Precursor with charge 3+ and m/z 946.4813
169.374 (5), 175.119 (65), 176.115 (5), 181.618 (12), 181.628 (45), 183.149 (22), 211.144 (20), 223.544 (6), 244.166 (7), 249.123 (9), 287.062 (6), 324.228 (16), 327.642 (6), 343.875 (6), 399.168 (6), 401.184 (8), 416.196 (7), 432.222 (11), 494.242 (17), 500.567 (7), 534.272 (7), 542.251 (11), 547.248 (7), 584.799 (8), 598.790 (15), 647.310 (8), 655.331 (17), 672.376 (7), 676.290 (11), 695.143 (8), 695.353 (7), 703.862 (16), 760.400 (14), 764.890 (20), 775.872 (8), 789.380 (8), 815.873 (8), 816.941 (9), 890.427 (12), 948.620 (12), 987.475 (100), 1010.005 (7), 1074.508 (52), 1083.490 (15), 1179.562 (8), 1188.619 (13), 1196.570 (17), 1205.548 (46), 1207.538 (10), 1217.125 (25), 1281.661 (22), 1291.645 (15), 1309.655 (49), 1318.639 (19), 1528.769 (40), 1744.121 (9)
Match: no peptide assigned

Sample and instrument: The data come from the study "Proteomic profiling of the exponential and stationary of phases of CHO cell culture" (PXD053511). Sample source (organism): Cricetulus griseus. Recorded for this sample: strain: CHO-K1GS (non-antibody producing); material: cell pellet; medium: CD FortiCHO with 4 mM L-glutamine; treatment: cycloheximide before harvest; dose: 100 µg/ml for 5 min; time: 96 h (exponential phase). Protease: trypsin. Acquisition: HCD on Orbitrap Eclipse.